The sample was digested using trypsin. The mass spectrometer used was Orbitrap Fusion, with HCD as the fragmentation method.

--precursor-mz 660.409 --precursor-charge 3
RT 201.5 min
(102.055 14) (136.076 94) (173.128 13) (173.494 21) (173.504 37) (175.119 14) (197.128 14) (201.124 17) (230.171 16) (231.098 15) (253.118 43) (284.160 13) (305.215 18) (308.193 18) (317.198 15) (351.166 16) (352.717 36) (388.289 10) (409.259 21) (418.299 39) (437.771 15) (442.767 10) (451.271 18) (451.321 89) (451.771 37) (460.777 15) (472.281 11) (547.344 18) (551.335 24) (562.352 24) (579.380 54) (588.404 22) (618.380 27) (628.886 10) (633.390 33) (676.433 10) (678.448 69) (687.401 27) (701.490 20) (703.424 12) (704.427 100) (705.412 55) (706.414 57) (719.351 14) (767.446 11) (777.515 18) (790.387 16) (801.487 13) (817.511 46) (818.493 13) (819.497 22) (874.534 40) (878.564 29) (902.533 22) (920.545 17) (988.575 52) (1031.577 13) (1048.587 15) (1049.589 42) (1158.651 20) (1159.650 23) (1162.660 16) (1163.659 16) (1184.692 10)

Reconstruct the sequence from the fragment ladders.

The precursor has m/z 660.409 and charge 3+, which gives a neutral mass of 1978.205 Da.

y series, C-terminal residue first, counted from water plus a proton (19.018):
y1 451.321: +432.303 = K(+304.21)
y2 579.380: +128.059 = Q
y3 678.448: +99.068 = V
y4 777.515: +99.067 = V
y5 878.564: +101.049 = T
Taking the last y ion from MH+ leaves 1100.65 = a gap of unknown composition

The b ions, taken from the N-terminus, build up from a proton (1.007):
b1 418.299: +417.292 = L/I with the terminal +304.21
b3 633.390: +215.091 = a gap that fits N + T, or Q + S (order open)
b4 704.427: +71.037 = A
b5 817.511: +113.084 = L/I
b6 874.534: +57.023 = G
b7 988.575: +114.041 = N

Across the two ladders, b 988.575 to the complement of y 878.564: 113.08 = L/I

Sequence with mass gaps: (+304.21)-L(215.091 Da)ALGNLTVVQK(+304.21). L is written for L/I.

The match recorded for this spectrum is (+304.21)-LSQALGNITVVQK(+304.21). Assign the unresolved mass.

215.091 = SQ (calculated 215.091)
Whole peptide: calculated 1978.207 Da, measured 1978.205.

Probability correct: 0.99
Peak annotations: 451.32 y1, 579.38 y2, 678.45 y3, 777.52 y4, 878.56 y5, 418.30 b1, 633.39 b3, 704.43 b4, 817.51 b5, 874.53 b6, 988.58 b7, 562.35 y2-NH3, 687.40 b4-NH3, 1184.69 b9-H2O, 676.43 a4, 305.22 intact tag